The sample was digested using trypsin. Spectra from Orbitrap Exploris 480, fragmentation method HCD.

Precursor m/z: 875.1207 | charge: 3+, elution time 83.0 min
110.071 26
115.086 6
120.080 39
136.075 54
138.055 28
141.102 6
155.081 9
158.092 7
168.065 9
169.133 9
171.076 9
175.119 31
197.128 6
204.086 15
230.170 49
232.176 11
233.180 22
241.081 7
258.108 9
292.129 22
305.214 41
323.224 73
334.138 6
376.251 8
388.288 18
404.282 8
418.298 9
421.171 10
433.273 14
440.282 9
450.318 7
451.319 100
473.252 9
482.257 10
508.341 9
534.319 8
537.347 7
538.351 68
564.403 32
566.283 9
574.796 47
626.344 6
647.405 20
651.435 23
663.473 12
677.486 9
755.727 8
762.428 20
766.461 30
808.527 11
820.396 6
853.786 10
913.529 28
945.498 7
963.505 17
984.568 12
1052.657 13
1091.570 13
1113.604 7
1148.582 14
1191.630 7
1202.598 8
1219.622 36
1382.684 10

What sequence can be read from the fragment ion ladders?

For precursor m/z 875.1207 and charge 3+: neutral mass 2622.340 Da.

y ladder (C-terminus first), start = water + proton (19.018):
y1 451.319: +432.301 = K(+304.21)
y2 538.351: +87.032 = S
y3 651.435: +113.084 = L/I
y4 766.461: +115.026 = D
y5 913.529: +147.068 = F
y6 984.568: +71.039 = A
y7 1113.604: +129.036 = E
Final y -> MH+: 1509.74 = an unresolved gap

Starting from a proton (1.007), the b series reads from the N-terminus:
b1 433.273: +432.266 = Q with the terminal +304.21
b2 534.319: +101.046 = T
b3 647.405: +113.086 = L/I
b4 762.428: +115.023 = D
b6 963.505: +201.077 = possibly N + S (order not shown)
b7 1091.570: +128.065 = Q
b8 1148.582: +57.012 = G
b9 1219.622: +71.040 = A
b10 1382.684: +163.062 = Y

Joining the ladders at b 1382.684 and y 1113.604: 128.07 = Q

Combined: [+304.2071]-QTLD[201.077 Da]QGAYQEAFDLSK[+304.2071]. These steps give only the mass of each gap. L stands for leucine or isoleucine, which have the same mass.

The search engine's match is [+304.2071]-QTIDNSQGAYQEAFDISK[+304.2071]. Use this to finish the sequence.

Gap 201.077 -> NS (201.075)
Whole peptide: calculated 2622.342 Da, measured 2622.340.

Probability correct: 99%
Peaks accounted for: imm(F) = 120.080; imm(Y) = 136.075; int(QE) = 258.108; int(YQ) = 292.129; tag ion = 305.214; int(AFD) = 334.138; int(YQE) = 421.171; b1 = 433.273; y1 = 451.319; b2 = 534.319; y2 = 538.351; b3 = 647.405; y3 = 651.435; b4 = 762.428; y4 = 766.461; y5 = 913.529; b6-H2O = 945.498; b6 = 963.505; y6 = 984.568; b7 = 1091.570; y7 = 1113.604; b8 = 1148.582; a9 = 1191.630; b9-NH3 = 1202.598; b9 = 1219.622; b10 = 1382.684